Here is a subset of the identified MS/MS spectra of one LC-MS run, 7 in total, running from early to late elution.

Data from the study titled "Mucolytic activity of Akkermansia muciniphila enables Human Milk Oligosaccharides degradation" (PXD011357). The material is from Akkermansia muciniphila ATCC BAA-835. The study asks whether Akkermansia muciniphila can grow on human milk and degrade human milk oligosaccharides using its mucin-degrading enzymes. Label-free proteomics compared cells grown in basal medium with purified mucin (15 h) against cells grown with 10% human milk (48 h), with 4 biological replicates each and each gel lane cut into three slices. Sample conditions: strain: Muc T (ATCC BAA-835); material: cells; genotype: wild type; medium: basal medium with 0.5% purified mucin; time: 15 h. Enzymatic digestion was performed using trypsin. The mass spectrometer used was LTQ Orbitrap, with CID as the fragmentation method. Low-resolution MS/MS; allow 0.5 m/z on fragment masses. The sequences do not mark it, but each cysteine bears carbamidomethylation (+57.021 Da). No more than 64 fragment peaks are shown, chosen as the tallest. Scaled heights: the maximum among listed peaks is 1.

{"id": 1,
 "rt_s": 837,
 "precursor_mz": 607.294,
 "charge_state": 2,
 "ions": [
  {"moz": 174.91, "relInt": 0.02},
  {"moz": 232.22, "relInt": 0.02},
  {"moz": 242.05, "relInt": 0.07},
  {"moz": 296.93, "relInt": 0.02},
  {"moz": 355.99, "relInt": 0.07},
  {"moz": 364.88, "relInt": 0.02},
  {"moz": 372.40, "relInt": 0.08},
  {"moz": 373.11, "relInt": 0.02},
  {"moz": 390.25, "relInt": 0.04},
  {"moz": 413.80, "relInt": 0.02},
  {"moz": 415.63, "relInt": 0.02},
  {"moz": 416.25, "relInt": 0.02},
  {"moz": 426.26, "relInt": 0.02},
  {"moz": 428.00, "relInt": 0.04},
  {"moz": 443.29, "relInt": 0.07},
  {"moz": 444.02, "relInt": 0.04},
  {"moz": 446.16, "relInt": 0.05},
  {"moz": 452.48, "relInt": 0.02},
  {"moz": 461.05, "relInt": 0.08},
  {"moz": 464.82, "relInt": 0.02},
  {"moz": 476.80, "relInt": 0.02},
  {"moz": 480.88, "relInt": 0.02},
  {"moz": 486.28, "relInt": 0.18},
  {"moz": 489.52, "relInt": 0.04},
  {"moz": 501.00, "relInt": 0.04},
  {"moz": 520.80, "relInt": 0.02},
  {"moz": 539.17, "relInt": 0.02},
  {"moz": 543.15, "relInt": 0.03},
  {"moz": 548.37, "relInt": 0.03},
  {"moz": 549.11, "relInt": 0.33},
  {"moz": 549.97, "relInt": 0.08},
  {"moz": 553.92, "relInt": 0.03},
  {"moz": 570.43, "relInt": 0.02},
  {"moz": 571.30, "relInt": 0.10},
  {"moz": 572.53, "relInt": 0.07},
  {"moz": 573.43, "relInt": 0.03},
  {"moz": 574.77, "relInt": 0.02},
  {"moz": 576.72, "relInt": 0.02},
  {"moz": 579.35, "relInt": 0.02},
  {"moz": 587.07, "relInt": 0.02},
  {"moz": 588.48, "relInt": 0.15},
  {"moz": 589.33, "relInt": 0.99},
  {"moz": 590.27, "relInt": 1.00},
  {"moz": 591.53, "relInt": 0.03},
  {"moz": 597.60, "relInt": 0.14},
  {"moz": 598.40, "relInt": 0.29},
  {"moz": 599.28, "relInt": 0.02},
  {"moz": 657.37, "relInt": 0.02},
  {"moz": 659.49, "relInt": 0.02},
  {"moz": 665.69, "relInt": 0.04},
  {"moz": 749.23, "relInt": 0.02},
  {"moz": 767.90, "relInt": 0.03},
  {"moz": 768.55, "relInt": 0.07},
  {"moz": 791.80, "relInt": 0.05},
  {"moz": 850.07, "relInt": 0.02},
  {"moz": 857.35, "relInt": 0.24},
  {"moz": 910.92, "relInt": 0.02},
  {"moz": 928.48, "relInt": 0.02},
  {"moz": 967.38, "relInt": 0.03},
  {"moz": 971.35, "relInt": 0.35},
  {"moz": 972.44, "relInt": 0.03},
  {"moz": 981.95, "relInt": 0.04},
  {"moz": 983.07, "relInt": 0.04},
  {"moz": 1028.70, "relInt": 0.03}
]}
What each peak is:
mz,ion
174.91,y1 +R
461.05,y5
446.16,b5
444.02,y5-17
428.00,b5-18
598.40,precursor-18(2+)
Top hit: GSSTLYGSSAAGR - 0.90

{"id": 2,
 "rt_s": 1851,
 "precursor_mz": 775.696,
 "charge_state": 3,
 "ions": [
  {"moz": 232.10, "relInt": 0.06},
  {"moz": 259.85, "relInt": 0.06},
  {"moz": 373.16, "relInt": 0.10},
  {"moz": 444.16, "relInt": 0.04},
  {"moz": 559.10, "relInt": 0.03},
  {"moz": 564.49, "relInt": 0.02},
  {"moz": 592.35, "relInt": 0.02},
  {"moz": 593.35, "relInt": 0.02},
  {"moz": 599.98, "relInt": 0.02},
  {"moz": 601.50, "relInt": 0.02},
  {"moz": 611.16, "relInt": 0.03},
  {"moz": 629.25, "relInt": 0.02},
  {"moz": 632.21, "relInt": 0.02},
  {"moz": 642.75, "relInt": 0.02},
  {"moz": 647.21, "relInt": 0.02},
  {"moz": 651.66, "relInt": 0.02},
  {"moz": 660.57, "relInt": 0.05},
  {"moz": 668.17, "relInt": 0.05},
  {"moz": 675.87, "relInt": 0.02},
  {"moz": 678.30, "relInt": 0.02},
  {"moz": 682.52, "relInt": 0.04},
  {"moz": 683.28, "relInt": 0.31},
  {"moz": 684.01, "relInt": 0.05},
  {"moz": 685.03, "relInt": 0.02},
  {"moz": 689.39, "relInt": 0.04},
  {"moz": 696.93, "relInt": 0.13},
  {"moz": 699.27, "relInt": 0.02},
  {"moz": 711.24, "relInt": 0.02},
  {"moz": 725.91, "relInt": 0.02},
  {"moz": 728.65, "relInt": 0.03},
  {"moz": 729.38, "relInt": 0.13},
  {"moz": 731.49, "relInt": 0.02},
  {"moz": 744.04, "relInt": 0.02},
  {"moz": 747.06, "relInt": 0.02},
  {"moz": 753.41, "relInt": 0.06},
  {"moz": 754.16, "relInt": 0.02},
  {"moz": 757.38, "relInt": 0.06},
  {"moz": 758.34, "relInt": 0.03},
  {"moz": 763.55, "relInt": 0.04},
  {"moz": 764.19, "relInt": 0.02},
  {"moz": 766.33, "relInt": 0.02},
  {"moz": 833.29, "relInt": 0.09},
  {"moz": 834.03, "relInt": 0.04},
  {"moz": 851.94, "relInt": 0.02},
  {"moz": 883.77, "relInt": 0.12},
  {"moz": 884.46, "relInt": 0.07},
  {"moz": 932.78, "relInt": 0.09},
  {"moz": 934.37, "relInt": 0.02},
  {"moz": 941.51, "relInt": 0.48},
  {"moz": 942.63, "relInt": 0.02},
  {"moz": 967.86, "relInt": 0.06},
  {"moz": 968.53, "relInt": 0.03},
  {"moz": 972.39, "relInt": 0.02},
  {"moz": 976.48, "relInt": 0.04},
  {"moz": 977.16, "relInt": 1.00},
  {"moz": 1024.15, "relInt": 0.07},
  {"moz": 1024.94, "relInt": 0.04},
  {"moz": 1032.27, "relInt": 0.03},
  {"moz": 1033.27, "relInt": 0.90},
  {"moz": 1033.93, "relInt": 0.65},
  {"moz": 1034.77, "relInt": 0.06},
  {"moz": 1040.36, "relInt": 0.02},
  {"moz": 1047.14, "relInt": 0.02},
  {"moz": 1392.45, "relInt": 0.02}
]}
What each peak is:
mz,ion
668.17,y13(2+)
1392.45,y14 +G
696.93,y14(2+)
753.41,y15(2+) +I
833.29,y16(2+) +C
883.77,y17(2+) +T
941.51,y18(2+) +D
977.16,y19(2+) +A
1033.27,y20(2+) +I
373.16,b3 +CVI
444.16,b4 +A
559.10,b5 +D
967.86,y19-18(2+)
232.10,a2
932.78,y18-18(2+) or y18-17(2+)
Top hit: CVIADTCIGGPAEAAACADKFK - 0.90

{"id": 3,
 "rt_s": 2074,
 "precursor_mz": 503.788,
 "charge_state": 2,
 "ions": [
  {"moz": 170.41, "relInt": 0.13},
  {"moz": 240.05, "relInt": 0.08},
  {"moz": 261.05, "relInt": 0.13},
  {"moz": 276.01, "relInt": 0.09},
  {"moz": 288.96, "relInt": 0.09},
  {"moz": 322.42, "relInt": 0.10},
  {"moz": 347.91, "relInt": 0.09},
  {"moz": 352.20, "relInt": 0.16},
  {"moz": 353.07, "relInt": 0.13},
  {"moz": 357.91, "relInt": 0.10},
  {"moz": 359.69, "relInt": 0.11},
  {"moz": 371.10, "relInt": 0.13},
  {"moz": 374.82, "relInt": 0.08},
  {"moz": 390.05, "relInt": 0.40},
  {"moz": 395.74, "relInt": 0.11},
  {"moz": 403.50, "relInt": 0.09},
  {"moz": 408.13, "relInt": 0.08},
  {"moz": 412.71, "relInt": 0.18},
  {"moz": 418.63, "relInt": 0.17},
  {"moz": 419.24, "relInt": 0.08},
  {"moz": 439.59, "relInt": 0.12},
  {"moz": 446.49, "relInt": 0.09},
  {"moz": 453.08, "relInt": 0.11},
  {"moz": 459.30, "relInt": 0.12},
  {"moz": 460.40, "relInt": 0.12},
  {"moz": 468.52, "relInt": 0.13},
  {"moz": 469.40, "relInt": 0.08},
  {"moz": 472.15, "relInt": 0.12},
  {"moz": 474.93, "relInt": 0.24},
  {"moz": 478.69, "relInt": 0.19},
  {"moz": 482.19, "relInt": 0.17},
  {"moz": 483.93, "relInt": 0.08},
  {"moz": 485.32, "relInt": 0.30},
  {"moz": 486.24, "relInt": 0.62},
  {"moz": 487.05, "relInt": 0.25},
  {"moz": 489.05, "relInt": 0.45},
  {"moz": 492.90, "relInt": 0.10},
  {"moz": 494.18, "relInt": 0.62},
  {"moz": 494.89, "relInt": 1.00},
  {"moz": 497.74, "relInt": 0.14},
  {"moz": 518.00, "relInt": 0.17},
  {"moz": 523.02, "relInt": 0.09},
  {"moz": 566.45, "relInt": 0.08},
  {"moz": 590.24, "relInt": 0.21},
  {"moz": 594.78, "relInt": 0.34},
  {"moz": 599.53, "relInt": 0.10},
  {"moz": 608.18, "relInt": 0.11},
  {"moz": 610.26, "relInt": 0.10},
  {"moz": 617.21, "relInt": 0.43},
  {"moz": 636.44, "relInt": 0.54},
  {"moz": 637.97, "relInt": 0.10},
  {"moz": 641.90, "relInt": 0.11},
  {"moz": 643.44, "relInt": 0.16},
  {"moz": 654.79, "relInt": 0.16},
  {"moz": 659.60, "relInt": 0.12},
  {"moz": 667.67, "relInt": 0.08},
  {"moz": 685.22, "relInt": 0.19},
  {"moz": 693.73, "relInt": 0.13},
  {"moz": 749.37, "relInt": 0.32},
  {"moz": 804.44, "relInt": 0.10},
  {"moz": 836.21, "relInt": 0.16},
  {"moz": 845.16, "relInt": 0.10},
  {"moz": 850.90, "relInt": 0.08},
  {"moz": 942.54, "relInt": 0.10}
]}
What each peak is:
mz,ion
276.01,y2 +TR
390.05,y3 +N
489.05,y4 +V
636.44,y5 +F
749.37,y6 +L
836.21,y7 +S
418.63,y7(2+)
371.10,b4
518.00,b5 +F
617.21,b6 +V
472.15,y4-17
240.05,b3-18
494.89,precursor-18(2+)
Top hit: GLSLFVNTR - 0.99

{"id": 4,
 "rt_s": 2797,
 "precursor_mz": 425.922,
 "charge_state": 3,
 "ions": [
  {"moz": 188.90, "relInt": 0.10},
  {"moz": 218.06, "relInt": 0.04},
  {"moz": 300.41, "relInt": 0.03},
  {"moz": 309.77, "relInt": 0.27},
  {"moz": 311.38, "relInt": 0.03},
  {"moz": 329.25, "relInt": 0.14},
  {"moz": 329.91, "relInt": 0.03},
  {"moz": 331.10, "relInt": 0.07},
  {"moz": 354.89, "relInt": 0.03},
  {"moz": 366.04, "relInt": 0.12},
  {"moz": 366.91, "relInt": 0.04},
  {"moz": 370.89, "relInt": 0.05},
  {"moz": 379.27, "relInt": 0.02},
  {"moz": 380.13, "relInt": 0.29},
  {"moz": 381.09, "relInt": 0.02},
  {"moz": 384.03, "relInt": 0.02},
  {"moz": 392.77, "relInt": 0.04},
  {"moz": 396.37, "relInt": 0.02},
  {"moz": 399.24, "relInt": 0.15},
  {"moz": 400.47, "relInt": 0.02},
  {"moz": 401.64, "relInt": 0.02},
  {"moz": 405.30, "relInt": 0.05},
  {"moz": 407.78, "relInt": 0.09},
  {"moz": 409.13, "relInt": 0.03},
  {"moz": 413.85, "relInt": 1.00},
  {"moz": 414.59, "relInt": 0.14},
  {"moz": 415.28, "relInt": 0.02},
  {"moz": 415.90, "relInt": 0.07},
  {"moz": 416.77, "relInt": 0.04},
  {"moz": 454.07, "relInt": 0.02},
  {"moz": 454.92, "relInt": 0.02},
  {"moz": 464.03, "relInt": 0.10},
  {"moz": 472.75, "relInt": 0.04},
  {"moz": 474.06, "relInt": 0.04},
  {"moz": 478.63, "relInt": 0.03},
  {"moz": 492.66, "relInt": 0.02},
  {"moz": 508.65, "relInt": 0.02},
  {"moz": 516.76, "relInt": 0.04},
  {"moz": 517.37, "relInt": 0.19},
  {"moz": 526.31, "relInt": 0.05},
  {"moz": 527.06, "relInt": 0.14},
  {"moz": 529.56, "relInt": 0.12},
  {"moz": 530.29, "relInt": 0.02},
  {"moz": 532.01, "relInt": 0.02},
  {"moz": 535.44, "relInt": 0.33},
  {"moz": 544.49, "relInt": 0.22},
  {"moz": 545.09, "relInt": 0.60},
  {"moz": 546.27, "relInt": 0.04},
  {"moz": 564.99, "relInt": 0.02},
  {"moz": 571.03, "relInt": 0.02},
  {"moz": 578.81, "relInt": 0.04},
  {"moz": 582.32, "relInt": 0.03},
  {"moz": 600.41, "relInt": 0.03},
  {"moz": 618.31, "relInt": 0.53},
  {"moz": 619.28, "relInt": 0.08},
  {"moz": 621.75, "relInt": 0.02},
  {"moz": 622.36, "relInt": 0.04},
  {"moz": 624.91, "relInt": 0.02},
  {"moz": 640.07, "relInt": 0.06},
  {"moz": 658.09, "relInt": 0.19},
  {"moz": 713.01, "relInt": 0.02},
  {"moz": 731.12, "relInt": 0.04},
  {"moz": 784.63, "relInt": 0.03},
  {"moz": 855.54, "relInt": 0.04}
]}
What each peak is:
mz,ion
218.06,y2 +AK
331.10,y3 +L
517.37,y5 +SV
618.31,y6 +T
309.77,y6(2+)
366.04,y7(2+) +I
401.64,y8(2+) +A
544.49,y11(2+) +LTA
188.90,b2 +TS
474.06,b5 +LTA
545.09,b6 +A
658.09,b7 +I
380.13,b8(2+) +T
529.56,b11(2+) +SVL
535.44,y11-18(2+)
527.06,b6-18
414.59,b9-18(2+)
464.03,b10-18(2+)
546.27,b6 13C
619.28,y6 13C
Top hit: TSLTAAITSVLAK - 0.99

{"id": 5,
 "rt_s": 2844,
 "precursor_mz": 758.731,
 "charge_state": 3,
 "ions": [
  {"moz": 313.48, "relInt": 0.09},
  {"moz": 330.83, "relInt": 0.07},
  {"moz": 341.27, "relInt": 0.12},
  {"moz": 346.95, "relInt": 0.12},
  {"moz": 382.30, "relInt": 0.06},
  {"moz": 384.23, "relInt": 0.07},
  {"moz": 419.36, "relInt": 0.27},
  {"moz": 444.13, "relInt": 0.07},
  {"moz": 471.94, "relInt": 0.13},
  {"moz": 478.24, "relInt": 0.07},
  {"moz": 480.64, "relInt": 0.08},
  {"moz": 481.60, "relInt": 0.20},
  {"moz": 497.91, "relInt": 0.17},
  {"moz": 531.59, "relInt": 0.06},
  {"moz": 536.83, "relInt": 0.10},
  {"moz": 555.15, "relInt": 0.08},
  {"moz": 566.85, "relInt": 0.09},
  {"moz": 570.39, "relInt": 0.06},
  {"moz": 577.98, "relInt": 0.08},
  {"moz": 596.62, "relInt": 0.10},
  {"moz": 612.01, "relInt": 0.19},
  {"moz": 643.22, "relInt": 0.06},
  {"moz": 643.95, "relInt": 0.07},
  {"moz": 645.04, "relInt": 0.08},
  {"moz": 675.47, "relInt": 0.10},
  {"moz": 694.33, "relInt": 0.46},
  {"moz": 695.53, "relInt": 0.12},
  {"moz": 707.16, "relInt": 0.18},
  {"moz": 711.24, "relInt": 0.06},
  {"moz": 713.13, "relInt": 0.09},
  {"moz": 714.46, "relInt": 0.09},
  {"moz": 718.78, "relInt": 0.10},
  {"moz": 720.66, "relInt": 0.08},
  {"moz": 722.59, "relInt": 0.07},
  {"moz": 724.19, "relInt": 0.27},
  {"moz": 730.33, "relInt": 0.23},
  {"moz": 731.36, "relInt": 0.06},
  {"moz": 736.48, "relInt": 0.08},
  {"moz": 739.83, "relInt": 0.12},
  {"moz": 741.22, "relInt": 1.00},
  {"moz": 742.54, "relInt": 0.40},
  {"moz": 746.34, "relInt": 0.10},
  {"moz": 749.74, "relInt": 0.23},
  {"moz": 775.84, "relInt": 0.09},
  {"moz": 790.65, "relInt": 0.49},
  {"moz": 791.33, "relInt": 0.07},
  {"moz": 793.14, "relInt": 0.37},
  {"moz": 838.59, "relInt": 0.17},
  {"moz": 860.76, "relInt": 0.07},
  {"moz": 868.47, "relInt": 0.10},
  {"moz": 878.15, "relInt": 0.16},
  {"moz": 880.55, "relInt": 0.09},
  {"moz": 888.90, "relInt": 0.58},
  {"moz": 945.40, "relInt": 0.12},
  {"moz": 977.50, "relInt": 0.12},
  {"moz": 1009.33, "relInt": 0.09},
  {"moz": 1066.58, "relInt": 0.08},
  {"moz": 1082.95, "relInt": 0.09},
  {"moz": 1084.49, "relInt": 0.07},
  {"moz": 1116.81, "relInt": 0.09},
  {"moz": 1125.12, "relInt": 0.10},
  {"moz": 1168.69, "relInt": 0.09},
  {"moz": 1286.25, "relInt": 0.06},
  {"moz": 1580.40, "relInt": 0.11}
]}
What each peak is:
mz,ion
694.33,y6
793.14,y7 +V
718.78,y13(2+)
888.90,y17(2+)
945.40,y18(2+) +L
384.23,b8(2+)
1066.58,b11 +ADI
741.22,b15(2+)
790.65,b16(2+) +V
Top hit: LSAILPGDADISSQLVPGFDMK - 0.90

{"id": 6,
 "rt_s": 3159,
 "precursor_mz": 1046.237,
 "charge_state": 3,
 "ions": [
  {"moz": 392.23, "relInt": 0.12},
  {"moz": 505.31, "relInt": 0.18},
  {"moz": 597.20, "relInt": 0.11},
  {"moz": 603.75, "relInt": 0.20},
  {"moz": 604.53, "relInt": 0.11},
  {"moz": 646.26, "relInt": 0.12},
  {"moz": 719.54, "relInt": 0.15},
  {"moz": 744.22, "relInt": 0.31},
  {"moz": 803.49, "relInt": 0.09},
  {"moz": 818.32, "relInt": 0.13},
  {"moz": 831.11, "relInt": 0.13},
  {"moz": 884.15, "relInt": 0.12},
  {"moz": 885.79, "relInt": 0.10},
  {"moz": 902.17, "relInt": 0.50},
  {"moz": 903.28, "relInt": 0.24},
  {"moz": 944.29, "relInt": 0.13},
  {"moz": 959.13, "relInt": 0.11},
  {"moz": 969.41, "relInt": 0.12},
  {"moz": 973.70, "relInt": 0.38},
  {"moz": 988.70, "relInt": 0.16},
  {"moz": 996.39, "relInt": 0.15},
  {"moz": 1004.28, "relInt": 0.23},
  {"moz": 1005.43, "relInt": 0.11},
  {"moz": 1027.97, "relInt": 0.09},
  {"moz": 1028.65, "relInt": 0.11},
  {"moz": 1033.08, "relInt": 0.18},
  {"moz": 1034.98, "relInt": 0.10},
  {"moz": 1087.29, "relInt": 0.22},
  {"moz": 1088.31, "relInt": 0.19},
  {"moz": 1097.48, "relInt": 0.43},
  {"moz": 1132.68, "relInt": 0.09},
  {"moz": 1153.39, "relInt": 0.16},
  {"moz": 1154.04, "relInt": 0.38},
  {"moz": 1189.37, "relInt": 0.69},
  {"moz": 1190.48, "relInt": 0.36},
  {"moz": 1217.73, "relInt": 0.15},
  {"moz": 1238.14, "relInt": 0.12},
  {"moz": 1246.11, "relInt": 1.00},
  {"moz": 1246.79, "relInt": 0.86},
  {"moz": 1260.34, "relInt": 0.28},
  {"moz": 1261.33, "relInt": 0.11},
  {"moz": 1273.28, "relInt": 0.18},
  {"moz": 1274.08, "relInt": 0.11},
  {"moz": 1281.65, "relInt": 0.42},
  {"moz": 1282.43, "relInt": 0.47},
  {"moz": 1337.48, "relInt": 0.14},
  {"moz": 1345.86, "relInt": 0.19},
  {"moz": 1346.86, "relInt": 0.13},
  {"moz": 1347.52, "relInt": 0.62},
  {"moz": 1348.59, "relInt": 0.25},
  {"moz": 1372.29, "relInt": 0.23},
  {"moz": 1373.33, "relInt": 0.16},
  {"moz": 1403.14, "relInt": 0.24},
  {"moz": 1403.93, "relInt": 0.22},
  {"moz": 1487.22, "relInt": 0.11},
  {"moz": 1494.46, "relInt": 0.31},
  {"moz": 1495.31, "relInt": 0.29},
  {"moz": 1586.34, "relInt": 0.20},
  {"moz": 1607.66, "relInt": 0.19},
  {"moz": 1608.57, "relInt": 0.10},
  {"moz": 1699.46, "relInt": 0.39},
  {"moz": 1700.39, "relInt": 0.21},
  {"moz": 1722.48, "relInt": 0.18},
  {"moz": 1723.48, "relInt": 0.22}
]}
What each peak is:
mz,ion
996.39,y10
969.41,y20(2+)
1033.08,y21(2+) +Q
1097.48,y22(2+) +Q
1154.04,y23(2+) +L
1217.73,y24(2+) +Q
1246.11,y25(2+) +G
1281.65,y26(2+) +A
1345.86,y27(2+) +Q
1403.14,y28(2+) +D
973.70,y29(3+) +L
646.26,b6
944.29,b9 +GQL
803.49,y17(2+) or a8
Top hit: AFLDQAGQLQQMLSAGTGLPLPLKPAGQASK - 0.90

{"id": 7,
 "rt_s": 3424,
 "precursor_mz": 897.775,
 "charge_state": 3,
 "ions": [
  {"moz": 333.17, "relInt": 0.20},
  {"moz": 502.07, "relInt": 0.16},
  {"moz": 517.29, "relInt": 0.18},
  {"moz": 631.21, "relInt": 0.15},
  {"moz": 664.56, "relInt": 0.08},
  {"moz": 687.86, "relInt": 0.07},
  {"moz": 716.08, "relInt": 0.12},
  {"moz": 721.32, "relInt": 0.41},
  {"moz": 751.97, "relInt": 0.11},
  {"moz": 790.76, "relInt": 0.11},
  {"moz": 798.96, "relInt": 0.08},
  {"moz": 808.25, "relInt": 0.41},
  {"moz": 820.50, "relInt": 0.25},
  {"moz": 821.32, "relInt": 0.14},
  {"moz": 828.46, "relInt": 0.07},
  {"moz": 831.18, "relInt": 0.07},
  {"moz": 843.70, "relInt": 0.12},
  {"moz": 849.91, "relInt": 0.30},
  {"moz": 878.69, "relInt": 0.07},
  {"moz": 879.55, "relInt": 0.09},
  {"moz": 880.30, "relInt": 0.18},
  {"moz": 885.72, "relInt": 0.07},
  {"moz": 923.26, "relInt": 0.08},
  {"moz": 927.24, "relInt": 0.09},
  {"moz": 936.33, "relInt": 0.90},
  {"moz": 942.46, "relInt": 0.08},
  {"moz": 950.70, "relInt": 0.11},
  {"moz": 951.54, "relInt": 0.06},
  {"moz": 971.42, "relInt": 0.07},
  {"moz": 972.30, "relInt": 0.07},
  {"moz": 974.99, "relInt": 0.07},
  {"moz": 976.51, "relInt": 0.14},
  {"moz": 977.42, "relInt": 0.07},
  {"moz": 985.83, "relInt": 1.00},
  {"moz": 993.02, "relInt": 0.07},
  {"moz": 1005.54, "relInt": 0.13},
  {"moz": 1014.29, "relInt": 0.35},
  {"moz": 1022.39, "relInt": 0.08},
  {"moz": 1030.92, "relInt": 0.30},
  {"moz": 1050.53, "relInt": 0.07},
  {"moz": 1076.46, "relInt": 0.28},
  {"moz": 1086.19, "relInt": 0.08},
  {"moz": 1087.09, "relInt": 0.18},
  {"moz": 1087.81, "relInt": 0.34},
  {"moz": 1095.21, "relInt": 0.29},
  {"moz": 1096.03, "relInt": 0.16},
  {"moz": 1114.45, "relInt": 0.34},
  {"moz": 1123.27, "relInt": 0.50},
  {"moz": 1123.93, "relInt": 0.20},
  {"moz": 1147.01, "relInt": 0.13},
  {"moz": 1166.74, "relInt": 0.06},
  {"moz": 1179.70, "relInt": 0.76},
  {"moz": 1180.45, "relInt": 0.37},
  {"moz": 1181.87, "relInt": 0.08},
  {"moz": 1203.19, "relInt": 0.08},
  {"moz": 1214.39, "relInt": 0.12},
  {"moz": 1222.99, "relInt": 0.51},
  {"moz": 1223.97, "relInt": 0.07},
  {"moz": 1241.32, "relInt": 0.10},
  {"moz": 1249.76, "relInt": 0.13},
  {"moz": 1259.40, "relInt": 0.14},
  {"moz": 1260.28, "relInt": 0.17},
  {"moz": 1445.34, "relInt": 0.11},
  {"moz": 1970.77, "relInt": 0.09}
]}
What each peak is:
mz,ion
333.17,y3 +SAR
517.29,y5 +AL
664.56,y6 +F
721.32,y7 +G
820.50,y8 +V
1005.54,y10 +NA
1076.46,y11 +A
687.86,y14(2+) +QGI
849.91,y18(2+)
1030.92,y21(2+) +CTT
502.07,b5
631.21,b6 +E
1050.53,b10
1260.28,b12 +PL
1445.34,b14 +GQ
751.97,b15(2+) +G
808.25,b16(2+) +I
843.70,b17(2+) +A
936.33,b19(2+) +NA
1970.77,b20 +V
985.83,b20(2+)
1014.29,b21(2+) +G
1087.81,b22(2+) +F
1123.27,b23(2+) +A
1179.70,b24(2+) +L
1259.40,b26(2+) +SA
927.24,b19-18(2+)
1114.45,b23-18(2+)
1214.39,b25-18(2+)
942.46,y20-17(2+) or y20-18(2+)
Top hit: DTEGVECTTGPLGQGIANAVGFALSAR - 0.99